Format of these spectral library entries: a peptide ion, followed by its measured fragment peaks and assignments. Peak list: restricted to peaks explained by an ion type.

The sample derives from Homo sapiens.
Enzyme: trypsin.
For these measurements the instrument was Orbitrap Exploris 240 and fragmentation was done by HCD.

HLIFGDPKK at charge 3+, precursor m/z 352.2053
110.071 481 H immonium
120.081 999 F immonium
129.102 796 y1-H2O
130.086 211 y1-NH3
147.112 304 y1
178.120 261 y3-NH3++
186.633 981 y3++
199.180 96 LI-CO internal
223.155 446 a2
226.154 372 PK internal
227.176 50 LI internal
251.150 716 b2
257.197 78 y2-H2O
258.180 59 y2-NH3
275.207 198 y2
320.123 39 FGD internal
346.223 562 b3-H2O
354.252 51 y3-H2O
364.233 441 b3
372.260 390 y3
511.300 45 b4
544.307 57 y5
568.317 51 b5
683.345 67 b6
691.371 55 y6
Reliability: 99%